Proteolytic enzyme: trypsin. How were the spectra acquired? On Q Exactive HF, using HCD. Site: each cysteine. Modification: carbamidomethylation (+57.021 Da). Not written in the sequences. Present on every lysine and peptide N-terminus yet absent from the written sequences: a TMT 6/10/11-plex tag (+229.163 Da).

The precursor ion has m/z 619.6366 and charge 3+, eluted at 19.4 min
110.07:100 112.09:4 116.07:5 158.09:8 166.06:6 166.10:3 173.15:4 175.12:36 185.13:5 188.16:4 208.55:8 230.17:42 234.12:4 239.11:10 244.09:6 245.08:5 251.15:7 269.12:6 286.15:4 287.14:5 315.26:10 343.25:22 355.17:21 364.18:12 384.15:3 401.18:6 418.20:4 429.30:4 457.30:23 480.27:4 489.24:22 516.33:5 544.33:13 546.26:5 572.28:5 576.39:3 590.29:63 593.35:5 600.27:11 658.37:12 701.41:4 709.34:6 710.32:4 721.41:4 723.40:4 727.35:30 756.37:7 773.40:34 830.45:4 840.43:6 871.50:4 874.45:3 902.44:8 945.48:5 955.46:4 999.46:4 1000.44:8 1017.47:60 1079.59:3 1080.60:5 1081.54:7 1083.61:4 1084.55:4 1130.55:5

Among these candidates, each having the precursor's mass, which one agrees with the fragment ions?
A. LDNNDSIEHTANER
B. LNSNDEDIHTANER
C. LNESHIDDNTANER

Candidate B, LNSNDEDIHTANER. Matched b and y ions per candidate: 8 for A, 17 for B and 6 for C.

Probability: 0.99
Peak annotations:
175.12: y1
418.20: y3
489.24: y4
590.29: y5
727.35: y6
364.18: y6++
840.43: y7
955.46: y8
600.27: y10++
343.25: b1
457.30: b2
544.33: b3
658.37: b4
773.40: b5
902.44: b6
1017.47: b7
1130.55: b8
158.09: y1-NH3
286.15: y2-H2O
287.14: y2-NH3
401.18: y3-NH3
572.28: y5-H2O
709.34: y6-H2O
710.32: y6-NH3
355.17: y6-H2O++
756.37: b5-NH3
999.46: b7-H2O
1000.44: b7-NH3
315.26: a1
429.30: a2
516.33: a3
874.45: a6
239.11: int. HT
244.09: int. NE
245.08: int. DE
251.15: int. IH
110.07: H immonium
112.09: R-NH3 immonium
230.17: tag ion